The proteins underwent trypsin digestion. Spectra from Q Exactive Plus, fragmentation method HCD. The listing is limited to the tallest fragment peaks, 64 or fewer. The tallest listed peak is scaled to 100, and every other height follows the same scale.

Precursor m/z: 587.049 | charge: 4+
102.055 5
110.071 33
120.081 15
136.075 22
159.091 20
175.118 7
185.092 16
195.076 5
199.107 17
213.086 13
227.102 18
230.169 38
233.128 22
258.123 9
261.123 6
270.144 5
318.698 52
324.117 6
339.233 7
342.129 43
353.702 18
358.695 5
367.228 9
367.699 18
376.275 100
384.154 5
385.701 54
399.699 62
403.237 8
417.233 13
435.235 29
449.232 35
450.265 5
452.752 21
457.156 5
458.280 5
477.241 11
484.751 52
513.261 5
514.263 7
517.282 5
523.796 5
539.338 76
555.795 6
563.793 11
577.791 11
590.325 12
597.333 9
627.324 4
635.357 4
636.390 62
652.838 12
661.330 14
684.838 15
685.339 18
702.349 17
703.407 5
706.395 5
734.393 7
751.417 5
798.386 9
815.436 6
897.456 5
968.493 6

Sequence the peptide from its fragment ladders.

The precursor at m/z 587.049, charge 4+, has a neutral mass of 2344.167 Da.

y ladder, read from the C-terminal end, beginning with water plus a proton (19.018):
y1 376.275: +357.257 = K(+229.16)
y2 539.338: +163.063 = Y
y3 636.390: +97.052 = P
y4 751.417: +115.027 = D
Last y ion to MH+: 1593.76 = a gap that this step does not resolve

For the b series, read from the N-terminus and start from a proton (1.007):
b1 367.228: +366.221 = H with the terminal +229.16
b2 514.263: +147.035 = M(+15.99)
b3 661.330: +147.067 = F
b4 798.386: +137.056 = H
b5 897.456: +99.070 = V
b6 968.493: +71.037 = A

b 968.493 plus y 751.417 differs from the neutral mass plus two protons by 626.27 = a gap that this step does not resolve

Result: (+229.16)-HM(+15.99)FHVA<626.27>DPYK(+229.16), incomplete where a mass is shown.

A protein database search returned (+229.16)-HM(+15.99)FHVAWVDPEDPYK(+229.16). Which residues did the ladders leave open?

626.27 Da is WVDPE, whose residues add up to 626.270.
Calculated mass 2344.172 Da; observed 2344.167 Da.

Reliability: confident, 99%
Fragment ions: 102.055 E immonium; 110.071 H immonium; 120.081 F immonium; 136.075 Y immonium; 159.091 W immonium; 185.092 internal-DP-CO; 199.107 internal-PE-CO; 213.086 internal-DP; 227.102 internal-PE; 230.169 cleaved tag; 233.128 internal-PY-CO; 258.123 internal-AW; 261.123 internal-PY; 318.698 y3²⁺; 324.117 internal-DPE-H2O; 339.233 a1; 342.129 internal-DPE; 367.228 b1; 367.699 y4-NH3²⁺; 376.275 y1; 399.699 b4²⁺; 449.232 b5²⁺; 450.265 b2-CH4SO; 457.156 internal-DPED; 484.751 b6²⁺; 514.263 b2; 539.338 y2; 577.791 b7²⁺; 597.333 b3-CH4SO; 627.324 b8²⁺; 636.390 y3; 661.330 b3; 684.838 b9²⁺; 685.339 b9²⁺ isotope; 734.393 y4-NH3; 751.417 y4; 798.386 b4; 897.456 b5; 968.493 b6